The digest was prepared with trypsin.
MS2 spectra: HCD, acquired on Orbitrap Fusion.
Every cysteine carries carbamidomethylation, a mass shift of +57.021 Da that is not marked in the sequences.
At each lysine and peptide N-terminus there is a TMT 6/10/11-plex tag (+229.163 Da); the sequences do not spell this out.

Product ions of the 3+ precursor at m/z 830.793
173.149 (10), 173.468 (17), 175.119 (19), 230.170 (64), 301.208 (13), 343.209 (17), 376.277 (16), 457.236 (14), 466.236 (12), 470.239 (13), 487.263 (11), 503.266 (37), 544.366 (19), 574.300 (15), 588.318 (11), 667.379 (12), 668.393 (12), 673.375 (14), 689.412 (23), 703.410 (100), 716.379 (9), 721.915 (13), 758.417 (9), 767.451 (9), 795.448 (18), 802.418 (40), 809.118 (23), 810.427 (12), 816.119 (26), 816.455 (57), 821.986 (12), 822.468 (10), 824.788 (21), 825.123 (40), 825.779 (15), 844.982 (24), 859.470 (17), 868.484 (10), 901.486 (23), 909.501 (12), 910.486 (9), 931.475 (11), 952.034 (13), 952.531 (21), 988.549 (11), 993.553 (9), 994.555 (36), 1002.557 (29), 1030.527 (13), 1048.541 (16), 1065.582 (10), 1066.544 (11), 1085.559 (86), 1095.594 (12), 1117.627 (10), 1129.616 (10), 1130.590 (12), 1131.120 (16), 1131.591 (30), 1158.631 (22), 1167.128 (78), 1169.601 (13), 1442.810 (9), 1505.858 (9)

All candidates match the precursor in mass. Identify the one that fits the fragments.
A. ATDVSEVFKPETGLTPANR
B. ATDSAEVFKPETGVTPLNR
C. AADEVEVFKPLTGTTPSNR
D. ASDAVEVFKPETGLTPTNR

It is D, ASDAVEVFKPETGLTPTNR. Totals of matched b and y ions: 5 for A, 4 for B, 7 for C and 25 for D.

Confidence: 99%
Fragment ions: 175.119 = y1, 487.263 = y4, 588.318 = y5, 758.417 = y7, 859.470 = y8, 1085.559 = y10, 1442.810 = y11, 721.915 = y11(2+), 795.448 = y12(2+), 844.982 = y13(2+), 909.501 = y14(2+), 994.555 = y16(2+), 1095.594 = y18(2+), 301.208 = b1, 503.266 = b3, 574.300 = b4, 673.375 = b5, 802.418 = b6, 901.486 = b7, 1048.541 = b8, 703.410 = b9(2+), 816.455 = b11(2+), 952.034 = b14(2+), 1002.557 = b15(2+), 1158.631 = b18(2+), 470.239 = y4-NH3, 993.553 = b15-H2O(2+), 824.788 = precursor-H2O(3+), 825.123 = precursor-NH3(3+), 230.170 = cleaved tag, 952.531 = b14(2+) iso1